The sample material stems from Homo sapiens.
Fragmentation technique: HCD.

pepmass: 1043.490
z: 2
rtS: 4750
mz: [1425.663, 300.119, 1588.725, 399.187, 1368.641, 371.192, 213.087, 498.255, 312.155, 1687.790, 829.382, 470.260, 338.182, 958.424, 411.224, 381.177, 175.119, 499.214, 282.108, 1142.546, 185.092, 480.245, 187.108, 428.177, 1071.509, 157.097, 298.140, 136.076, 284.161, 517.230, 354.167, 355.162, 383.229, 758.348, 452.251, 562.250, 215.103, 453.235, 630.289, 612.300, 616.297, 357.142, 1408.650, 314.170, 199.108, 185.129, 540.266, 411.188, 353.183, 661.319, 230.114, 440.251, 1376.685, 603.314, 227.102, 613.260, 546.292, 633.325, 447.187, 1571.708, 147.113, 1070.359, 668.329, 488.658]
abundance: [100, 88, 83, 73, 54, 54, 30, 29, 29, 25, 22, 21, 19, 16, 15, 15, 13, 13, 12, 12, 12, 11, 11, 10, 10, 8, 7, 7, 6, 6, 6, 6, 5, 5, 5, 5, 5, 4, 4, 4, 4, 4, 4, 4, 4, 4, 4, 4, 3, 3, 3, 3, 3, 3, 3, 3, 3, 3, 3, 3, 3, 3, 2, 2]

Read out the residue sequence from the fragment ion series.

Given a precursor m/z of 1043.490 and a charge of 2+, the neutral mass equals 2084.965 Da.

In the y series, reading runs from the C-terminus and begins at water plus a proton (19.018):
y1 175.119: +156.101 = R
y2 338.182: +163.063 = Y
y4 630.289: +292.107 = tentatively E + Y, order unknown
y5 758.348: +128.059 = Q
y6 829.382: +71.034 = A
y7 958.424: +129.042 = E
y8 1071.509: +113.085 = L/I
y9 1142.546: +71.037 = A
y11 1368.641: +226.095 = tentatively E + P, order unknown
y12 1425.663: +57.022 = G
y13 1588.725: +163.062 = Y
y14 1687.790: +99.065 = V
From the end of the y ladder to the whole peptide (MH+): 398.18 = a stretch that the mass alone does not identify

b series from the N-terminal end, starting value H+ (1.007):
b2 185.092: +184.085 = tentatively P + S, order unknown
b3 300.119: +115.027 = D
b4 399.187: +99.068 = V
b5 498.255: +99.068 = V
b6 661.319: +163.064 = Y

The steps fix [gap 184.085]DVVYG[gap 226.095]ALEAQ[gap 292.107]YR, where a mass stands for residues that they leave open. Each L may be isoleucine.

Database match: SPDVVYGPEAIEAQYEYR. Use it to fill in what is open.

SP weighs 184.085, for the gap of 184.085.
PE weighs 226.095, for the gap of 226.095.
YE weighs 292.106, for the gap of 292.107.
Calculated mass 2084.969 Da; observed 2084.965 Da.

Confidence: 0.99
Fragment annotation: immonium Y 136.076, a2 157.097, y1 175.119, b2 185.092, int(AI) 185.129, int(DV-CO) 187.108, int(PE-CO) 199.108, int(PD) 213.087, int(DV) 215.103, int(PE) 227.102, b3-H2O 282.108, int(PEA) 298.140, b3 300.119, int(PDV) 312.155, int(DVV) 314.170, y2 338.182, int(GPEA) 355.162, a4 371.192, b4-H2O 381.177, b4 399.187, int(PDVV) 411.224, int(YGPE) 447.187, a5 470.260, b5-H2O 480.245, b5 498.255, int(PEAIE) 540.266, y4-NH3 613.260, y4 630.289, a6 633.325, b6 661.319, y5 758.348, y6 829.382, y7 958.424, y8 1071.509, y9 1142.546, y11 1368.641, y12 1425.663, y13-NH3 1571.708, y13 1588.725, y14 1687.790